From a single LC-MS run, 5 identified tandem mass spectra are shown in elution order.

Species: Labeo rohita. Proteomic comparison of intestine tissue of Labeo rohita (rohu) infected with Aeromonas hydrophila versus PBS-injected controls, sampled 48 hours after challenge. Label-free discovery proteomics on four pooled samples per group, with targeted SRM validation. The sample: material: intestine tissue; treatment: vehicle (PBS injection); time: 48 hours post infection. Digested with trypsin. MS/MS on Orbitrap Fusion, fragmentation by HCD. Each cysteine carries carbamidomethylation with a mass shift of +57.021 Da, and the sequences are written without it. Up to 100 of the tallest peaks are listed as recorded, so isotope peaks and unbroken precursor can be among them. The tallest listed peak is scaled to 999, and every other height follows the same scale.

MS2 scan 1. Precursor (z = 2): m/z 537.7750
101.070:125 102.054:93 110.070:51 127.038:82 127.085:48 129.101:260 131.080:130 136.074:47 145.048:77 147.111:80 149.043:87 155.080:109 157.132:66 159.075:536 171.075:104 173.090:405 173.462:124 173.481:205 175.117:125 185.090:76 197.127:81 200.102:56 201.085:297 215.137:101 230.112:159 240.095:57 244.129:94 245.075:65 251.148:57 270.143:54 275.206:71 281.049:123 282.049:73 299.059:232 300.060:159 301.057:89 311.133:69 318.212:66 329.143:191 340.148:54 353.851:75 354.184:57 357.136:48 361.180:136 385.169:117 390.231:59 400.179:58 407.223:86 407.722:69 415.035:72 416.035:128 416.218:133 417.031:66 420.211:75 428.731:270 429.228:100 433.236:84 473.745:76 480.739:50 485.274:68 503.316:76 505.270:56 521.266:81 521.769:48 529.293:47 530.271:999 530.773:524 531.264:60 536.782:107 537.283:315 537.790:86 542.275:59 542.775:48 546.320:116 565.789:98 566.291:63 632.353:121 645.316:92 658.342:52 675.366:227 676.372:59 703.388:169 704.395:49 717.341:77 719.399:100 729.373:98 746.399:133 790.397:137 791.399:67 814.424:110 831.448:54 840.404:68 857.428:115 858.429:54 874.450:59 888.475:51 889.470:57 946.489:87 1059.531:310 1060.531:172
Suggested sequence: QEAAEQALSK
Estimated confidence: 0.90
Precursor error: +0.1 ppm
Residues the ladder does not order: E2-A3, Q6-S9
Peak assignments: 101.070 = a1+, 102.054 = imm. E, 129.101 = y1-H2O+, 147.111 = y1+, 230.112 = a2+, 240.095 = b2-H2O+, 311.133 = b3-H2O+, 329.143 = b3+, 400.179 = b4+, 473.745 = y9++, 529.293 = y5-NH3+, 546.320 = y5+, 658.342 = y6-NH3+, 675.366 = y6+, 676.372 = y6+ iso1, 729.373 = y7-NH3+, 746.399 = y7+

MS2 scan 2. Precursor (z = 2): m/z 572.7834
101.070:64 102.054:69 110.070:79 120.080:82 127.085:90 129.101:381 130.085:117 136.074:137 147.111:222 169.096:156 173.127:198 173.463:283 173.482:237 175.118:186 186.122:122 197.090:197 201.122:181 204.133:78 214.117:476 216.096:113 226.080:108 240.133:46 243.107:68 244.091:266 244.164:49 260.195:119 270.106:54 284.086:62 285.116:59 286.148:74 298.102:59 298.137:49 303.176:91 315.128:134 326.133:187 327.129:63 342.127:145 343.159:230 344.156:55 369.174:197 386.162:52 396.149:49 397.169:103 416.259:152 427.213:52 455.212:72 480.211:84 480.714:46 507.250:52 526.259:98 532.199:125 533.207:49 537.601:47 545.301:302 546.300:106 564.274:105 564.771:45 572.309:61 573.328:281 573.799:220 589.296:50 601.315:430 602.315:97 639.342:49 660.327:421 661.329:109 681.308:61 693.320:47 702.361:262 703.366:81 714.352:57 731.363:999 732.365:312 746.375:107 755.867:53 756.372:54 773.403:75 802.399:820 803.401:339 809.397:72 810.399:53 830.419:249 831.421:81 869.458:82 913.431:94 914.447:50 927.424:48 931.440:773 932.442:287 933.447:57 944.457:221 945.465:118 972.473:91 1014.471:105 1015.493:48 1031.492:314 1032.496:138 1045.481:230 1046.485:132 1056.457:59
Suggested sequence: VNEAADELQR
Estimated confidence: 0.99
Precursor error: +0.2 ppm
Residues the ladder does not order: none
Peak assignments: 101.070 = imm. Q, 102.054 = imm. E, 175.118 = y1+, 186.122 = a2+, 197.090 = b2-NH3+, 214.117 = b2+, 216.096 = NE-CO internal, 226.080 = NE-H2O internal, 244.091 = NE internal, 286.148 = y2-NH3+, 303.176 = y2+, 315.128 = NEA internal, 326.133 = b3-NH3+, 343.159 = b3+, 386.162 = NEAA internal, 397.169 = b4-NH3+, 416.259 = y3+, 545.301 = y4+, 546.300 = y4+ iso1, 660.327 = y5+, 661.329 = y5+ iso1, 731.363 = y6+, 732.365 = y6+ iso1, 802.399 = y7+, 803.401 = y7+ iso1, 913.431 = y8-H2O+, 931.440 = y8+, 932.442 = y8+ iso1, 933.447 = y8+ iso2, 1045.481 = y9+, 1046.485 = y9+ iso1

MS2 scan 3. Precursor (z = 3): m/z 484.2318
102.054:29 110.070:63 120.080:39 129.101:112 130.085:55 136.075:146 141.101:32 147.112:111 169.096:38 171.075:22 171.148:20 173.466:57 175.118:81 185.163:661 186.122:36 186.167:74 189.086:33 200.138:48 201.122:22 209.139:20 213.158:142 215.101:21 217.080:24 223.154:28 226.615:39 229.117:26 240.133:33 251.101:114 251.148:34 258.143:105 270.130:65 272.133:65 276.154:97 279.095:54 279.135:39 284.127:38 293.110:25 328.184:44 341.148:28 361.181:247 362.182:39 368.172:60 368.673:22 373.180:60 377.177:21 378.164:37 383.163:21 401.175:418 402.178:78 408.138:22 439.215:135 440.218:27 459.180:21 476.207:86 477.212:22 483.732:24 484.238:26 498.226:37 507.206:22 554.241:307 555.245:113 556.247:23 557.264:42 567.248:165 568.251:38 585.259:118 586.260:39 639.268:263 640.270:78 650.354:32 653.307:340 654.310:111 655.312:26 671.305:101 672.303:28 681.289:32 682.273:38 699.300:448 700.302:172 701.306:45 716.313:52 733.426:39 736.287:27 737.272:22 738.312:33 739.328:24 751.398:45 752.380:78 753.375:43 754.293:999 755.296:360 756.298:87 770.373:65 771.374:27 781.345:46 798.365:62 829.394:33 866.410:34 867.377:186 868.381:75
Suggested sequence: RDEPSNVVDYEK
Estimated confidence: 0.99
Precursor error: -0.0 ppm
Residues the ladder does not order: R1-D2
Peak assignments: 102.054 = imm. E, 129.101 = y1-H2O+, 130.085 = y1-NH3+, 136.075 = imm. Y, 147.112 = y1+, 215.101 = VD internal, 251.101 = DY-CO internal, 258.143 = y2-H2O+, 272.133 = b2+, 276.154 = y2+, 279.095 = DY internal, 284.127 = b5-H2O++, 293.110 = YE internal, 341.148 = b6-H2O++, 373.180 = a3+, 378.164 = VDY internal, 383.163 = b3-H2O+, 401.175 = b3+, 402.178 = b3+ iso1, 408.138 = DYE internal, 439.215 = y3+, 440.218 = y3+ iso1, 498.226 = b4+, 507.206 = VDYE internal, 554.241 = y4+, 555.245 = y4+ iso1, 556.247 = y4+ iso2, 557.264 = a5+, 567.248 = b5-H2O+, 568.251 = b5-H2O+ iso1, 585.259 = b5+, 586.260 = b5+ iso1, 653.307 = y5+, 654.310 = y5+ iso1, 655.312 = y5+ iso2, 671.305 = a6+, 672.303 = a6+ iso1, 681.289 = b6-H2O+, 682.273 = b6-NH3+, 699.300 = b6+, 700.302 = b6+ iso1, 701.306 = b6+ iso2, 752.380 = y6+, 770.373 = a7+, 771.374 = a7+ iso1, 781.345 = b7-NH3+, 798.365 = b7+

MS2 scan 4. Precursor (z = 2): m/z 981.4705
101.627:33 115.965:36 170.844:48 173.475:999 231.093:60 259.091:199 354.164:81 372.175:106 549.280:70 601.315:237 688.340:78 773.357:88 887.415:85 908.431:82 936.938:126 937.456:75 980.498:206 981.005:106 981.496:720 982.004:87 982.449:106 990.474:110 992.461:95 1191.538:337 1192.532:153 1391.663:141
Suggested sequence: EEIAQTVSNNSTSPEDIK
Estimated confidence: 0.90
Precursor error: +2.0 ppm
Residues the ladder does not order: A4-Q5, T6-V7, S8-N9, N10-T12, P14-K18
Peak assignments: 231.093 = a2+, 259.091 = b2+, 354.164 = b3-H2O+, 372.175 = b3+, 601.315 = y5+, 688.340 = y6+, 908.431 = y17-NH3++, 990.474 = y9+, 1191.538 = y11+, 1192.532 = y11+ iso1, 1391.663 = y13+

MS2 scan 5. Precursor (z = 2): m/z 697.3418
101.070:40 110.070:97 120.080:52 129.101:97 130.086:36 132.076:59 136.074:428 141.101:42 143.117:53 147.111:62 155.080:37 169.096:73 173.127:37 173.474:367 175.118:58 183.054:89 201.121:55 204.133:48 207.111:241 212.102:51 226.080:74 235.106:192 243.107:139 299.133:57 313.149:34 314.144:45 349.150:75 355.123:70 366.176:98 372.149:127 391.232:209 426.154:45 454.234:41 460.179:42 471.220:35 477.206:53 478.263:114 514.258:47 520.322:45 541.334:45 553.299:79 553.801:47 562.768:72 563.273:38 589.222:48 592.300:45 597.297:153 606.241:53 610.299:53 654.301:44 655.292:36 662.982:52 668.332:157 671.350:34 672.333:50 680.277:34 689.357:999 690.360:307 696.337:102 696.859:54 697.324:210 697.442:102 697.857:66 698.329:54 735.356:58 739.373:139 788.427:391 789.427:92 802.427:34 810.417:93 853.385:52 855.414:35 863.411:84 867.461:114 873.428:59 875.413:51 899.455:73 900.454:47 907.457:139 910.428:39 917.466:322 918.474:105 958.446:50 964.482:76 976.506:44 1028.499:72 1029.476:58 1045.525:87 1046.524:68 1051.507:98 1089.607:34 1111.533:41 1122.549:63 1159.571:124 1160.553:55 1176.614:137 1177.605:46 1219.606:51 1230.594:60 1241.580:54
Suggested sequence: YANQEVPNSPFK
Estimated confidence: 0.99
Precursor error: +1.2 ppm
Residues the ladder does not order: P10-F11
Peak assignments: 101.070 = imm. Q, 120.080 = imm. F, 129.101 = y1-H2O+, 130.086 = y1-NH3+, 136.074 = imm. Y, 147.111 = y1+, 207.111 = a2+, 212.102 = PN internal, 235.106 = b2+, 243.107 = NQ internal, 299.133 = PNS internal, 314.144 = ANQ internal, 349.150 = b3+, 372.149 = NQE internal, 391.232 = y3+, 460.179 = b4-NH3+, 471.220 = NQEV internal, 477.206 = b4+, 478.263 = y4+, 514.258 = y9-H2O++, 589.222 = b5-NH3+, 592.300 = y5+, 606.241 = b5+, 671.350 = y6-H2O+, 672.333 = y6-NH3+, 689.357 = y6+, 690.360 = y6+ iso1, 788.427 = y7+, 789.427 = y7+ iso1, 899.455 = y8-H2O+, 900.454 = y8-H2O+ iso1, 917.466 = y8+, 918.474 = y8+ iso1, 1028.499 = y9-NH3+, 1045.525 = y9+, 1046.524 = y9+ iso1, 1159.571 = y10+, 1230.594 = y11+
Apparently also in the isolation window: LSSAETGVGAPASGPAAAGTYTR, 3+, precursor 698.02. Ions: 175.118 = y1+, 201.121 = b2+, 597.297 = y5+, 668.332 = y6+, 739.373 = y7+, 873.428 = b10+, 907.457 = y9+, 964.482 = y10+, 1051.507 = y11+, 1122.549 = y12+, 1219.606 = y13+